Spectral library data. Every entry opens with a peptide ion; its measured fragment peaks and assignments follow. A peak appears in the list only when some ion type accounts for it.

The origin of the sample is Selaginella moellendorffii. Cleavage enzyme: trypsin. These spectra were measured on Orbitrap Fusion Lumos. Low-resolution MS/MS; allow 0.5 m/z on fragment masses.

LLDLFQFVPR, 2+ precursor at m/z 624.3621
615.6 | 100 [prec-H2O++]
976.9 | 65 [b8]
584.5 | 56 [b5-H2O]
793.7 | 51 [y6]
1021.8 | 43 [y8]
272.3 | 41 [y2]
1022.8 | 24 [y8 isotope]
646.6 | 22 [y5]
518.6 | 22 [y4]
977.8 | 21 [b8 isotope]
371.4 | 20 [y3]
794.5 | 15 [y6 isotope]
342.3 | 13 [b3]
730.5 | 13 [b6]
585.5 | 13 [b5-H2O isotope]
Assignment confidence: high

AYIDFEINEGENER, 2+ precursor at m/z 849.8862
960.6 | 100 [y8]
1089.7 | 98 [y9]
604.4 | 75 [y5]
733.5 | 68 [y6]
1095.7 | 60 [b9]
739.4 | 59 [b6]
966.7 | 56 [b8]
814.9 | 45 [y13++]
734.6 | 38 [y6 isotope]
1236.7 | 38 [y10]
1152.7 | 35 [b10]
463.4 | 34 [b4]
Assignment confidence: high

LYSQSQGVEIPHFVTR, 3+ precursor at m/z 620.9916
793.1 | 100 [y14++]
793.7 | 90 [b14++]
685.7 | 42 [y12++]
529.3 | 19 [y14+++]
578.1 | 17 [y10++]
874.5 | 17 [y15++]
756.6 | 11 [y6]
499.8 | 11 [y8++]
561.4 | 10 [b5-H2O]
583.6 | 9 [y15+++]
277.3 | 8 [b2]
249.2 | 8 [a2]
746.4 | 6 [b7-H2O]
562.5 | 4 [b5-H2O isotope]
Assignment confidence: high

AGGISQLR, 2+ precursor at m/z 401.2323
503.5 | 100 [y4]
271.2 | 33 [y2-NH3 or a4]
504.5 | 29 [y4 isotope]
270.2 | 25 [y2-H2O]
392.5 | 24 [prec-H2O++]
299.2 | 21 [b4]
673.5 | 15 [y6]
337.4 | 9 [y6++]
416.4 | 8 [y3]
288.3 | 8 [y2]
674.5 | 7 [y6 isotope]
616.5 | 6 [y5]
627.5 | 5 [b7]
386.3 | 5 [b5]
514.4 | 5 [b6]
730.6 | 3 [y7]
Assignment confidence: high

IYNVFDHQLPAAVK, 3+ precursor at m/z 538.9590
670.2 | 100 [y12++]
751.7 | 35 [y13++]
613.1 | 9 [y11++]
563.6 | 8 [y10++]
249.2 | 6 [a2]
277.1 | 5 [b2]
490.2 | 4 [b4]
485.4 | 4 [y5]
391.3 | 2 [b3]
Assignment confidence: high